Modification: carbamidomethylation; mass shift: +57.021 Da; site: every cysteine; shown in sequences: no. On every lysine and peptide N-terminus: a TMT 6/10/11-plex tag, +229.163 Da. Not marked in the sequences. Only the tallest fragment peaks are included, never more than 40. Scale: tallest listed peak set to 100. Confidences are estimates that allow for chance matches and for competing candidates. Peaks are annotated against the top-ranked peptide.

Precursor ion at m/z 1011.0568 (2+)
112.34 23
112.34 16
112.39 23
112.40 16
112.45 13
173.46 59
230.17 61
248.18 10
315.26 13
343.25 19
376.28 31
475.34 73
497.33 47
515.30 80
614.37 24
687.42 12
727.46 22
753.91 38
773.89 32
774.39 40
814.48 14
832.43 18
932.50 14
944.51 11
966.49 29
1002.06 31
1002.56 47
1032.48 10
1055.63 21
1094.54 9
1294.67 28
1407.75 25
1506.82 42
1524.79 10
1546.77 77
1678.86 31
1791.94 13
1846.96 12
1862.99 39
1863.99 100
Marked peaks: y1 376.28, y2 475.34, y6 966.49, y7 1094.54, y9 1294.67, y10 1407.75, y11 1506.82, y11++ 753.91, y13 1678.86, b1 343.25, b3 515.30, b4 614.37, b5 727.46, b6 814.48, b8 1055.63, b12 1546.77, a1 315.26, precursor-H2O++ 1002.06, whole tag 230.17, precursor-H2O++ isotope 1002.56
Interpretation: LGDVISIQPCPDVK and a sodium ion in place of a proton (+21.982 Da), position not fixed by the fragments
Chance of being right: 90%
Alternative assignments: -
Source protein: Transitional endoplasmic reticulum ATPase (VCP, P55072) | Protein positions: 96-109 | Protein's organism: Homo sapiens

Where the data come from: The material is from Homo sapiens. The sample: material: sperm from semen; clinical group: normal. The peptides result from digestion with trypsin. Acquisition: HCD on Orbitrap Fusion.